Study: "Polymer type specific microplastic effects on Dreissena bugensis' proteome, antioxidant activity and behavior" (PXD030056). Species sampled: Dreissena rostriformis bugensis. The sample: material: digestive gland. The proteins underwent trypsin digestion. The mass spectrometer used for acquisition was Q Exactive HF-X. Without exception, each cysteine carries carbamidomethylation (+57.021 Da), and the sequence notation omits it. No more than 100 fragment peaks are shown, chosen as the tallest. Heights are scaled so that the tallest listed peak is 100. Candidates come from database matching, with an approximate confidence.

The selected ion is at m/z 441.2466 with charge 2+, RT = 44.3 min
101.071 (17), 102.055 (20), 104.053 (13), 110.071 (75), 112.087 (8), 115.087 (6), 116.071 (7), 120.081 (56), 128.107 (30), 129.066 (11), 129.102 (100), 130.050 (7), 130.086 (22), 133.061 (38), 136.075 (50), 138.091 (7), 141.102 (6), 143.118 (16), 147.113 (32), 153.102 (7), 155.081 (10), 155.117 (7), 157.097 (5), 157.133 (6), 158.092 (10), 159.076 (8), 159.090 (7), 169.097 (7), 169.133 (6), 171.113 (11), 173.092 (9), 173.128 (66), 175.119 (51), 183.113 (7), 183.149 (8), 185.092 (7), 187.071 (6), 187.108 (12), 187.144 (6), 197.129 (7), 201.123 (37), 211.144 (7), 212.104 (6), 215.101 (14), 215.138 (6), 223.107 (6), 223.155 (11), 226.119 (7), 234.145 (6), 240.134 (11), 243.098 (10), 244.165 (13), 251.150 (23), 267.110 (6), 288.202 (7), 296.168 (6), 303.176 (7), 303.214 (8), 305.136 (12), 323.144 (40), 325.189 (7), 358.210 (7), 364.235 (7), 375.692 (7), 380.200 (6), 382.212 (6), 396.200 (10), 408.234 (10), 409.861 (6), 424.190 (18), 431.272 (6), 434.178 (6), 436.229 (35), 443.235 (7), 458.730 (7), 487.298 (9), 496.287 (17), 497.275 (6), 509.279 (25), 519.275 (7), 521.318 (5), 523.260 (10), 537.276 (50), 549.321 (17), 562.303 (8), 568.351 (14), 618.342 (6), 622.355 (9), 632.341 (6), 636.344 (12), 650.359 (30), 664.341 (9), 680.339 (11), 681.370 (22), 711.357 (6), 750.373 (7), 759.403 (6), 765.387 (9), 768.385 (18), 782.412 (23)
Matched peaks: {"y1": 133.061, "y4": 496.287, "y6": 681.370, "y7": 782.412, "b2": 201.123, "b5": 523.260, "b6": 636.344, "y6-NH3": 664.341, "y7-NH3": 765.387, "b2-H2O": 183.113, "b3-H2O": 240.134, "b6-H2O": 618.342, "a2": 173.128, "internal GQH": 323.144, "internal HLL": 364.235, "internal TGQH": 424.190, "internal GQHL": 436.229, "imm. Q": 101.071, "imm. H": 110.071}
Top candidate: VTGQHLLN, probability 99%
PTMs: none; Theoretical neutral mass: 880.4767 Da; Intensity explained: 30%; Bond coverage: 6 of 7; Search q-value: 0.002; Termini: one end was not made by the enzyme